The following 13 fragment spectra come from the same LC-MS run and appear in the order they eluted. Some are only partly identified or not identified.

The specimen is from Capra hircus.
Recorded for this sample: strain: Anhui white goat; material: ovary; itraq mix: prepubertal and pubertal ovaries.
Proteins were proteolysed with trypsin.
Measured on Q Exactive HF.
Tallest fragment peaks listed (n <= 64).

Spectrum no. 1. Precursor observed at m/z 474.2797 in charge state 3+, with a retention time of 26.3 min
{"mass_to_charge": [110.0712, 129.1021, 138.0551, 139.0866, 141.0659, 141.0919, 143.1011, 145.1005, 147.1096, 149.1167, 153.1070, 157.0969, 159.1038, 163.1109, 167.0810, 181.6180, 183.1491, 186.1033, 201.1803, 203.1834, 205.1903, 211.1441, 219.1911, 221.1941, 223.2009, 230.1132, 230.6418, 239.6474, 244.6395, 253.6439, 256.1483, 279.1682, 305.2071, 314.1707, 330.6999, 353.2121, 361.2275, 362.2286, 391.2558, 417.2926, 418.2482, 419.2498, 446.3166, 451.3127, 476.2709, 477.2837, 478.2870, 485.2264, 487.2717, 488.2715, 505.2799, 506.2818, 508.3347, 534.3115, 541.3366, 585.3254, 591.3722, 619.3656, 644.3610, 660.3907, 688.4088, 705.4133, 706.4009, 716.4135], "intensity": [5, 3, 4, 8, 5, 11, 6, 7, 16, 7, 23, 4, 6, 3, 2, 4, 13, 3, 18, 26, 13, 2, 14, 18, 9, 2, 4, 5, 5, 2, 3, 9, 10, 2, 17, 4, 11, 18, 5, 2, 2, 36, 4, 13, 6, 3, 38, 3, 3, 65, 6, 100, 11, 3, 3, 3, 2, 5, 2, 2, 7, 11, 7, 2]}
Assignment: (itraq8)-GGSPLNT(-h2o)GK(itraq8)
Match confidence: 0.90
Precursor mass error: -8.6 ppm
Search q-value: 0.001
Annotation: 141.0659 -> int. T(-h2o)G, 305.2071 -> tag ion, 353.2121 -> y4^2, 362.2286 -> b1, 391.2558 -> a2, 419.2498 -> b2, 451.3127 -> y1, 478.2870 -> a3, 488.2715 -> b3-H2O, 506.2818 -> b3, 508.3347 -> y2, 585.3254 -> b4-H2O, 591.3722 -> y3, 705.4133 -> y4, 716.4135 -> b5

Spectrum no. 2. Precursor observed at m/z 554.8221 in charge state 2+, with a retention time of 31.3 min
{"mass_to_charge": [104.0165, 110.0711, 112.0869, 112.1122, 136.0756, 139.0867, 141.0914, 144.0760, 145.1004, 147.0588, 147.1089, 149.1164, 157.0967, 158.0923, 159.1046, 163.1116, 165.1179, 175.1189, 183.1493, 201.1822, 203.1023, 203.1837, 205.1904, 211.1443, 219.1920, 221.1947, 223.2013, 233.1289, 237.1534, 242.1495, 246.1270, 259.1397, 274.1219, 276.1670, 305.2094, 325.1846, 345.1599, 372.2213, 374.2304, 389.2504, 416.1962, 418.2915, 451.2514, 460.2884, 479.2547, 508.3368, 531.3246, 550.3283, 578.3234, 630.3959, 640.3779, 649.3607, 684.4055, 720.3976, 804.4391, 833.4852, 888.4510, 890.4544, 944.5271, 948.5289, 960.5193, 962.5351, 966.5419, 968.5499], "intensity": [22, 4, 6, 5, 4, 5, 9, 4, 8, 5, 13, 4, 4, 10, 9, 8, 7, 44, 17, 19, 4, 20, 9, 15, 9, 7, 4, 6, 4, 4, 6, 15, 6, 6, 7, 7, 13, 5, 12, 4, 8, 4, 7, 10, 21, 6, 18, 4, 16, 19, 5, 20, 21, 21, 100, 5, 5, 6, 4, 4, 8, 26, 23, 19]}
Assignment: (itraq8)-C(pam)VAALTR
Match confidence: 0.90
Precursor mass error: -7.3 ppm
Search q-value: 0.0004
Annotation: 112.0869 -> imm(R-NH3), 158.0923 -> y1-NH3, 175.1189 -> y1, 242.1495 -> int. VAA, 259.1397 -> y2-NH3, 276.1670 -> y2, 372.2213 -> y3-NH3, 389.2504 -> y3, 460.2884 -> y4, 479.2547 -> b1, 531.3246 -> y5, 550.3283 -> a2, 578.3234 -> b2, 630.3959 -> y6, 649.3607 -> b3, 720.3976 -> b4, 833.4852 -> b5

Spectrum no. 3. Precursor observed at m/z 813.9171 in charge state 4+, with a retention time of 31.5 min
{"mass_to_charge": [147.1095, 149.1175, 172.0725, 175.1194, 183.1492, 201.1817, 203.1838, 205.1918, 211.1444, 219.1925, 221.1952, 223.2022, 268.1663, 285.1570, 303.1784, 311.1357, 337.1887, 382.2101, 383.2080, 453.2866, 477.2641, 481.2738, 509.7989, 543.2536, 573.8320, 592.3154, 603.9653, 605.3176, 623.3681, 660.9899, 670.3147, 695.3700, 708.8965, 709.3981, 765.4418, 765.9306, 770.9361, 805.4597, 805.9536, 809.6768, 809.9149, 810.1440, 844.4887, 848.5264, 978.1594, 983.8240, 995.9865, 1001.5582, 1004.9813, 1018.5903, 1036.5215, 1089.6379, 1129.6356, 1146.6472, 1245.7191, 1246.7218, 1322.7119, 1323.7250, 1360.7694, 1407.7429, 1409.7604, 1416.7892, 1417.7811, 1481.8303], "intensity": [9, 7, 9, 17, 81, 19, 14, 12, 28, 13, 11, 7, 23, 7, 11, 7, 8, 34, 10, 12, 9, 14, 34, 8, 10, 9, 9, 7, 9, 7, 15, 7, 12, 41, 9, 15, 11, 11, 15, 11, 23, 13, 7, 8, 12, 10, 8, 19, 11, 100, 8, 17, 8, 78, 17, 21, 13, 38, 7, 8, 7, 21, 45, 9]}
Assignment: no confident match

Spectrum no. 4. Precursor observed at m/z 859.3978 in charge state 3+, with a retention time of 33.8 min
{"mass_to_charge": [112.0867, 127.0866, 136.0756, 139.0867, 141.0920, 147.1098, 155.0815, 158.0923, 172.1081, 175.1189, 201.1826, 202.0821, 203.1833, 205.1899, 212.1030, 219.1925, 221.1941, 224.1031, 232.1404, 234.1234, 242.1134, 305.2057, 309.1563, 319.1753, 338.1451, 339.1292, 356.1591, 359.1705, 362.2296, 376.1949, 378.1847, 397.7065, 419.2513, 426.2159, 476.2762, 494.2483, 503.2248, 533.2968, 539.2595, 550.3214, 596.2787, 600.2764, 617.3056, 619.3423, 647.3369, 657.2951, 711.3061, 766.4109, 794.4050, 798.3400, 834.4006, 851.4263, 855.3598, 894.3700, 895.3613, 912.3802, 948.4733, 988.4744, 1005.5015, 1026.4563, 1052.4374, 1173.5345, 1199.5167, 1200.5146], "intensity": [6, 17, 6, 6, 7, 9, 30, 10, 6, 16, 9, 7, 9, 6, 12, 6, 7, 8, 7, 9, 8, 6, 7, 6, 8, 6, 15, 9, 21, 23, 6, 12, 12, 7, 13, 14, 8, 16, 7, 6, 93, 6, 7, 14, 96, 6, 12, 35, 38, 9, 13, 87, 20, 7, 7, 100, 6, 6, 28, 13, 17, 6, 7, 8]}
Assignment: (itraq8)-GGGGNFGPGPGSNFRGGSDGYGSGR as its M+1 isotope
Match confidence: 0.60
Other candidates: (itraq8)-GGGGNFGPGPGSN(deam)FRGGSDGYGSGR (prob. 0.40)
Annotation under the best match: 112.0867 -> imm(R-NH3), 127.0866 -> int. GP-CO, 136.0756 -> imm(Y), 155.0815 -> int. GP, 158.0923 -> y1-NH3, 175.1189 -> y1, 202.0821 -> int. SN, 212.1030 -> int. GPG, 224.1031 -> int. PGS-H2O, 232.1404 -> y2, 242.1134 -> int. PGS, 309.1563 -> int. GPGP, 319.1753 -> y3, 356.1591 -> y7^2, 359.1705 -> y4-NH3, 362.2296 -> b1, 376.1949 -> y4, 419.2513 -> b2, 476.2762 -> b3, 503.2248 -> int. PGSNF, 533.2968 -> b4, 539.2595 -> y5, 596.2787 -> y6, 619.3423 -> a5, 647.3369 -> b5, 711.3061 -> y7, 766.4109 -> a6, 794.4050 -> b6, 798.3400 -> y8, 834.4006 -> b7-NH3, 851.4263 -> b7, 855.3598 -> y9, 894.3700 -> y10-H2O, 895.3613 -> y10-NH3, 912.3802 -> y10, 948.4733 -> b8, 988.4744 -> b9-NH3, 1005.5015 -> b9

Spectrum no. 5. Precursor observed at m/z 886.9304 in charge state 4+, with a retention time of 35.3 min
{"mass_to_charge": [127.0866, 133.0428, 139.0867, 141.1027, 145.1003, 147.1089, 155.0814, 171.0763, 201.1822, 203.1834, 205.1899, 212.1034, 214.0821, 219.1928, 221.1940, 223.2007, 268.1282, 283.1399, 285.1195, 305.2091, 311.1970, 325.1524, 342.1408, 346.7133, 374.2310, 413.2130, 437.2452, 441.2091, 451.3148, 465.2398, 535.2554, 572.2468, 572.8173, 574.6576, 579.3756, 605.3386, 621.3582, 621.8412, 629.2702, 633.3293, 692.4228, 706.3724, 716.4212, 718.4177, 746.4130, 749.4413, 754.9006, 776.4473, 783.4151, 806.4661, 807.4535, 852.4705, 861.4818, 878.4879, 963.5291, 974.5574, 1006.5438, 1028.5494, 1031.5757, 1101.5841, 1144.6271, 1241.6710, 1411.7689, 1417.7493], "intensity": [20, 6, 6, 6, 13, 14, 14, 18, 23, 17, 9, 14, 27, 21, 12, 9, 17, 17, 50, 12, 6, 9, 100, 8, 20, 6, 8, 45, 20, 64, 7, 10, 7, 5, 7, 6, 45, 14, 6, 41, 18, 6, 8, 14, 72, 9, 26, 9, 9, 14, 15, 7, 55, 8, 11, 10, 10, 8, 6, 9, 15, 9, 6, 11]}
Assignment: (itraq8)-C(cam)PALPNAC(cam)TC(cam)TQDSVGPP(ox)GPP(ox)GPAGGP(ox)GAK(itraq8)
Match confidence: 0.70
Other candidates: another sequence or form (prob. 0.30)
Annotation: 133.0428 -> imm(C(cam)), 268.1282 -> int. GPP(ox), 283.1399 -> int. PNA, 285.1195 -> int. GGP(ox)G, 305.2091 -> tag ion, 325.1524 -> int. GPP(ox)G, 346.7133 -> y4^2, 437.2452 -> a1, 451.3148 -> y1, 465.2398 -> b1, 572.8173 -> y10^2, 579.3756 -> y3, 605.3386 -> a3, 633.3293 -> b3, 692.4228 -> y4, 706.3724 -> y13^2, 718.4177 -> a4, 746.4130 -> b4, 749.4413 -> y5, 754.9006 -> y14^2, 783.4151 -> y15^2, 806.4661 -> y6, 974.5574 -> y8, 1028.5494 -> b7, 1031.5757 -> y9, 1144.6271 -> y10, 1241.6710 -> y11, 1411.7689 -> y13

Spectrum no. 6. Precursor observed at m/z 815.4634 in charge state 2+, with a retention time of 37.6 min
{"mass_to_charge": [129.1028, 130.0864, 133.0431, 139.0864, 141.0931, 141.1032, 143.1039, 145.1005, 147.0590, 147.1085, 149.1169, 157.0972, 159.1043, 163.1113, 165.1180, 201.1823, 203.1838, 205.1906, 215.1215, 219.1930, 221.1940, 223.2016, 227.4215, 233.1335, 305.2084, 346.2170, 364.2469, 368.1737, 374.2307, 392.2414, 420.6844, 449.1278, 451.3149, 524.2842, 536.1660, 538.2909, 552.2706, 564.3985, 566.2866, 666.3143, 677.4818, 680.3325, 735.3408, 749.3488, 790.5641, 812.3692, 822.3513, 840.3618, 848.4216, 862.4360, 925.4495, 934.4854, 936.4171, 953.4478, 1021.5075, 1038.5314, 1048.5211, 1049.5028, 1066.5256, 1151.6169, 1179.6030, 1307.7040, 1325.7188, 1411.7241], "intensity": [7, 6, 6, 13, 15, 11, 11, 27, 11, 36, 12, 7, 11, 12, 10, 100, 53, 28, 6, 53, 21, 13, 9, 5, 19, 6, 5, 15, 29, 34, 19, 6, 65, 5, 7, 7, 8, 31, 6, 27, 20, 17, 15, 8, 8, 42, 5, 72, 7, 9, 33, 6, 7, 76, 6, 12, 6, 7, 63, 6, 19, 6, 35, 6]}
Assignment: (itraq8)-SC(cam)NC(pam)LLLK(itraq8)
Match confidence: 0.90
Precursor mass error: -5.0 ppm
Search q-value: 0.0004
Annotation: 133.0431 -> imm(C(cam)), 305.2084 -> tag ion, 364.2469 -> a1, 392.2414 -> b1, 449.1278 -> int. C(cam)NC(pam), 451.3149 -> y1, 552.2706 -> b2, 564.3985 -> y2, 666.3143 -> b3, 677.4818 -> y3, 790.5641 -> y4, 812.3692 -> a4, 822.3513 -> b4-H2O, 840.3618 -> b4, 925.4495 -> a5, 936.4171 -> b5-NH3, 953.4478 -> b5, 1038.5314 -> a6, 1048.5211 -> b6-H2O, 1049.5028 -> b6-NH3, 1066.5256 -> b6, 1151.6169 -> a7, 1179.6030 -> b7

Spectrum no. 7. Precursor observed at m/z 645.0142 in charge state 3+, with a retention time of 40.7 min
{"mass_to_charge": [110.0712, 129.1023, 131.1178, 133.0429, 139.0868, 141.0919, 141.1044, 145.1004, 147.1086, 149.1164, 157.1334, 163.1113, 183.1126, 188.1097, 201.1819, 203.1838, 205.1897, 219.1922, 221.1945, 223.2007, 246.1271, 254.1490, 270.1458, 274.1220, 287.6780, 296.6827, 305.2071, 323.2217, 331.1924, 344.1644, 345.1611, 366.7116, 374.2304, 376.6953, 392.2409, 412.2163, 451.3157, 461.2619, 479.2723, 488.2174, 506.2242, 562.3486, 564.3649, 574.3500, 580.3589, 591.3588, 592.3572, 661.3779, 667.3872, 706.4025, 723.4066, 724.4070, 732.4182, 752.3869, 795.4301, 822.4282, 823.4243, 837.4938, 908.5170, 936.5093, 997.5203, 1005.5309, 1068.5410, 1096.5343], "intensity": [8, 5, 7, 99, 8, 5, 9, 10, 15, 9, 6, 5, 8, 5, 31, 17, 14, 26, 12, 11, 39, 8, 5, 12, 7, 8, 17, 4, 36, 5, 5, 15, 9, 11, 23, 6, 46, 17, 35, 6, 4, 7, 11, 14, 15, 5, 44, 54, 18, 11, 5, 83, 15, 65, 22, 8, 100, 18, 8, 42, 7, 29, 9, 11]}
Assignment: (itraq8)-SSLC(cam)ALC(cam)IGSEK(itraq8)
Match confidence: 0.99
Precursor mass error: -3.2 ppm
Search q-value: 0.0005
Annotation: 133.0429 -> imm(C(cam)), 246.1271 -> int. LC(cam)-CO, 274.1220 -> int. LC(cam), 392.2409 -> b1, 451.3157 -> y1, 461.2619 -> b2-H2O, 479.2723 -> b2, 562.3486 -> y2-H2O, 564.3649 -> a3, 574.3500 -> b3-H2O, 580.3589 -> y2, 592.3572 -> b3, 667.3872 -> y3, 706.4025 -> y4-H2O, 724.4070 -> y4, 752.3869 -> b4, 795.4301 -> a5, 823.4243 -> b5, 837.4938 -> y5, 908.5170 -> a6, 936.5093 -> b6, 997.5203 -> y6, 1068.5410 -> a7, 1096.5343 -> b7

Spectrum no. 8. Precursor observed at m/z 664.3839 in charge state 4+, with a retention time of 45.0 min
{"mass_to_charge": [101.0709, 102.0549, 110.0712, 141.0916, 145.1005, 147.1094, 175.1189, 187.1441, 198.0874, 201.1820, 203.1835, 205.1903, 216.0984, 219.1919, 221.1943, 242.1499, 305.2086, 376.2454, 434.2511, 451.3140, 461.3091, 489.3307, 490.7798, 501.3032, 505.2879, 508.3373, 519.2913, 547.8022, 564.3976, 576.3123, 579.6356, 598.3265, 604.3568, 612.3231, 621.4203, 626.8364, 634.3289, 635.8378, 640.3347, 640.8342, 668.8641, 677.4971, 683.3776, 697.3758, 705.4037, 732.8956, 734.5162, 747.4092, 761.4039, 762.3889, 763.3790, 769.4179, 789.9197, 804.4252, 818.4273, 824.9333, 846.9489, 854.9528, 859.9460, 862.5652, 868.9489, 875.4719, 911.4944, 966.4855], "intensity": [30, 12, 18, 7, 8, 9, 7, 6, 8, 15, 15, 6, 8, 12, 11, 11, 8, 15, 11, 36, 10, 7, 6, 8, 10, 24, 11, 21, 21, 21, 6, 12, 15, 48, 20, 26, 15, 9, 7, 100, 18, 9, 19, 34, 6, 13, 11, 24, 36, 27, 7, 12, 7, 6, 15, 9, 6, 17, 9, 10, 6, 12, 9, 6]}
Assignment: (itraq8)-RPPGGPGGGGE(cam)LQNTLQLIK(itraq8)
Match confidence: 0.30
Other candidates: another sequence or form (prob. 0.70)
Annotation: 101.0709 -> imm(Q), 305.2086 -> tag ion, 451.3140 -> y1, 461.3091 -> b1, 490.7798 -> b8^2, 519.2913 -> b9^2, 547.8022 -> b10^2, 564.3976 -> y2, 640.8342 -> b11^2, 697.3758 -> b12^2, 761.4039 -> b13^2, 818.4273 -> b14^2, 859.9460 -> b15-H2O^2, 868.9489 -> b15^2

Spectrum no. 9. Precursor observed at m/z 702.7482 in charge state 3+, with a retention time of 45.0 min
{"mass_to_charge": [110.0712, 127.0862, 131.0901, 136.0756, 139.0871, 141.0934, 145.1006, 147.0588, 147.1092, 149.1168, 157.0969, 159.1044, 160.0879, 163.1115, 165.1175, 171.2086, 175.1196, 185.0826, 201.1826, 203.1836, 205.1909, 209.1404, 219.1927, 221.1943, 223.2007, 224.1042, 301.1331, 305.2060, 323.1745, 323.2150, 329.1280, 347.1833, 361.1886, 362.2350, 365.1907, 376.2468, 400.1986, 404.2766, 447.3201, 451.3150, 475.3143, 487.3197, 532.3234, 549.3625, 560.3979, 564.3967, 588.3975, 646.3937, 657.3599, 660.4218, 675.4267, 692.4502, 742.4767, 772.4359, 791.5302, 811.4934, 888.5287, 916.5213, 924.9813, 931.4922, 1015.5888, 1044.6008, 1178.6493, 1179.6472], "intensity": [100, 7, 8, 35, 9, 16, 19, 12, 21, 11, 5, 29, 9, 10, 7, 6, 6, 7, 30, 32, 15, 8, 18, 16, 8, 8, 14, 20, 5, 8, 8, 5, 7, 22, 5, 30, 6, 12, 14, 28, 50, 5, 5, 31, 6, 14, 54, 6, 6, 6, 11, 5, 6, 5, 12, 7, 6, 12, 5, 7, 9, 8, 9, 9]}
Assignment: (itraq8)-GLLPGC(pam)VYHVQLK(itraq8)
Match confidence: 0.90
Precursor mass error: -2.5 ppm
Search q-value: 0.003
Annotation: 110.0712 -> imm(H), 136.0756 -> imm(Y), 329.1280 -> int. PGC(pam), 362.2350 -> b1, 365.1907 -> int. HVQ, 400.1986 -> int. VYH, 447.3201 -> a2, 451.3150 -> y1, 475.3143 -> b2, 560.3979 -> a3, 564.3967 -> y2, 588.3975 -> b3, 675.4267 -> y3-NH3, 692.4502 -> y3, 742.4767 -> b5, 791.5302 -> y4, 888.5287 -> a6, 916.5213 -> b6, 1015.5888 -> b7, 1178.6493 -> b8, 1179.6472 -> b8 isotope

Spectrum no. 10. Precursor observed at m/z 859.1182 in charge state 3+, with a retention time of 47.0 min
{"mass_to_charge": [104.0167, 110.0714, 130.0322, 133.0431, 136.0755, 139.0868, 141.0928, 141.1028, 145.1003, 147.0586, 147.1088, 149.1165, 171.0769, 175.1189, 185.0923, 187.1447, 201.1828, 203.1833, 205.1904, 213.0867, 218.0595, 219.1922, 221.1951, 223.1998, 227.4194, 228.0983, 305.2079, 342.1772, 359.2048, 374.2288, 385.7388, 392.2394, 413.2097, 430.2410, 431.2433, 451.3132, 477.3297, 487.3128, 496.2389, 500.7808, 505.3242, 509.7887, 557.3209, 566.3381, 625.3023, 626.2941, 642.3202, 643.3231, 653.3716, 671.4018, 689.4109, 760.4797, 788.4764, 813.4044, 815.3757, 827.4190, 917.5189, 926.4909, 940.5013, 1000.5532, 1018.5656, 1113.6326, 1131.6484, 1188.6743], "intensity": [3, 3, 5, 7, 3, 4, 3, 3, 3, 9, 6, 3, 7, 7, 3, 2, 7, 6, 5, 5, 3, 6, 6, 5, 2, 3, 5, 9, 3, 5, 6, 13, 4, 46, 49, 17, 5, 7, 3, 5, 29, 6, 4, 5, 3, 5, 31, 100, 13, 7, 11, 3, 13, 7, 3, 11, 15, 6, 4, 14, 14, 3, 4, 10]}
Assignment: (itraq8)-SLPSVETLGC(cam)TSVIC(pam)SDK(itraq8)
Match confidence: 0.90
Precursor mass error: -6.5 ppm
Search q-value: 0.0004
Annotation: 133.0431 -> imm(C(cam)), 305.2079 -> tag ion, 392.2394 -> b1, 451.3132 -> y1, 477.3297 -> a2, 487.3128 -> b2-H2O, 505.3242 -> b2, 566.3381 -> y2, 653.3716 -> y3, 671.4018 -> b4-H2O, 689.4109 -> b4, 760.4797 -> a5, 788.4764 -> b5, 827.4190 -> y4, 917.5189 -> b6, 940.5013 -> y5, 1000.5532 -> b7-H2O, 1018.5656 -> b7, 1113.6326 -> b8-H2O, 1131.6484 -> b8, 1188.6743 -> b9

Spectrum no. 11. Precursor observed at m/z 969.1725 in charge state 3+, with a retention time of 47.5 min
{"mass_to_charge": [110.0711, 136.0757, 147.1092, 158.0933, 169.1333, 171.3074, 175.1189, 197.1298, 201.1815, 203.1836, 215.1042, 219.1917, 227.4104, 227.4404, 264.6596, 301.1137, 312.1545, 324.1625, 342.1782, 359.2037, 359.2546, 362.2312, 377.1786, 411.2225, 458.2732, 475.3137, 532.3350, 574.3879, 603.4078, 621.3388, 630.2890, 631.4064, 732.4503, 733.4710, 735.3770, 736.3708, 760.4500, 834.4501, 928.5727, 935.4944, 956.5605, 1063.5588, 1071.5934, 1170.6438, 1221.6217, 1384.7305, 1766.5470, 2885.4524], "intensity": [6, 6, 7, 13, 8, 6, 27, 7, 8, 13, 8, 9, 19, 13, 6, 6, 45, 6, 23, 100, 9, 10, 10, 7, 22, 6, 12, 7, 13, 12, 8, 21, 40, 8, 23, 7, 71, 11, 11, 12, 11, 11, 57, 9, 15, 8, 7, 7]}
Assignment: (itraq8)-GLVE(cam)PVDVVDNADGTQTVNYVPSR
Match confidence: 0.35
Other candidates: another sequence or form (prob. 0.65)
Annotation: 136.0757 -> imm(Y), 158.0933 -> y1-NH3, 169.1333 -> int. PV-CO, 175.1189 -> y1, 197.1298 -> int. PV, 215.1042 -> int. VD, 301.1137 -> int. DNA, 312.1545 -> int. PVD, 342.1782 -> y3-NH3, 359.2037 -> y3, 362.2312 -> b1, 411.2225 -> int. PVDV, 458.2732 -> y4, 475.3137 -> b2, 574.3879 -> b3, 621.3388 -> y5, 732.4503 -> a4, 735.3770 -> y6, 760.4500 -> b4, 834.4501 -> y7, 928.5727 -> a6, 935.4944 -> y8, 956.5605 -> b6, 1063.5588 -> y9, 1071.5934 -> b7, 1170.6438 -> b8, 1221.6217 -> y11

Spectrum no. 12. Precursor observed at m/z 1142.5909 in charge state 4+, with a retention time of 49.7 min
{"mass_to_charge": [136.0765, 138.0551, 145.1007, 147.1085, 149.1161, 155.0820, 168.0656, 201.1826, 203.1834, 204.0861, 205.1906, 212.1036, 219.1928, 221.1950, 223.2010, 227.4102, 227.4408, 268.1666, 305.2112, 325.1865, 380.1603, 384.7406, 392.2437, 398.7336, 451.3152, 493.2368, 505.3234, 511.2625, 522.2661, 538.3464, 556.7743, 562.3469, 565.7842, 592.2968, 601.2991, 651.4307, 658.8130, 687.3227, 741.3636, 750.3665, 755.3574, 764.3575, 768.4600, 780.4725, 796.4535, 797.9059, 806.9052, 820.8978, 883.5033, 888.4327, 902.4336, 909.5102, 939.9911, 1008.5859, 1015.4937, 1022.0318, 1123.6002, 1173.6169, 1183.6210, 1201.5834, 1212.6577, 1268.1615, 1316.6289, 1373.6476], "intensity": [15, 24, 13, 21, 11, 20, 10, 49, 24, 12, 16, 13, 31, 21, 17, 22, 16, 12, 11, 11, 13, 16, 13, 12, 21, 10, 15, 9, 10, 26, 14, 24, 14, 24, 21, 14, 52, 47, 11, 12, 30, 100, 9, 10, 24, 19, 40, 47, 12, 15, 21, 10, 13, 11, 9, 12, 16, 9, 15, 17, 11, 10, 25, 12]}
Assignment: (itraq8)-SLGPHSC(cam)SAN(deam)GPGLYLVQGPNLYC(cam)YK(itraq8)DVEELSK(itraq8) as its M+1 isotope
Match confidence: 0.90
Annotation: 136.0765 -> imm(Y), 155.0820 -> int. GP, 212.1036 -> int. PN, 268.1666 -> int. LGP, 305.2112 -> tag ion, 325.1865 -> int. PNL, 392.2437 -> b1, 398.7336 -> b5^2, 451.3152 -> y1, 505.3234 -> b2, 522.2661 -> b7^2, 538.3464 -> y2, 556.7743 -> b8-H2O^2, 562.3469 -> b3, 565.7842 -> b8^2, 592.2968 -> b9-H2O^2, 601.2991 -> b9^2, 651.4307 -> y3, 658.8130 -> b10^2, 687.3227 -> b11^2, 755.3574 -> b13-H2O^2, 764.3575 -> b13^2, 768.4600 -> a5, 780.4725 -> y4, 796.4535 -> b5, 820.8978 -> b14^2, 883.5033 -> b6, 902.4336 -> b15^2, 909.5102 -> y5, 939.9911 -> y10^2, 1008.5859 -> y6, 1123.6002 -> y7, 1183.6210 -> y14^2, 1201.5834 -> b9, 1316.6289 -> b10, 1373.6476 -> b11

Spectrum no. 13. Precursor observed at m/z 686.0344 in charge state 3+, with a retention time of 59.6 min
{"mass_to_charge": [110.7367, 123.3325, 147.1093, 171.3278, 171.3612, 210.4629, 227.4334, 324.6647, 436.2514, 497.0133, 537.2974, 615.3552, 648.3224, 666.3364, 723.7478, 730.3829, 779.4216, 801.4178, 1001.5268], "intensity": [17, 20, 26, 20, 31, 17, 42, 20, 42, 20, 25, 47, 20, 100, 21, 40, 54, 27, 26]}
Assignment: (itraq8)-MTELFQSLADLNNVR as its M+1 isotope
Match confidence: 0.99
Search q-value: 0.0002
Annotation: 436.2514 -> b1, 537.2974 -> b2, 615.3552 -> y5, 648.3224 -> b3-H2O, 666.3364 -> b3, 730.3829 -> y6, 779.4216 -> b4, 801.4178 -> y7, 1001.5268 -> y9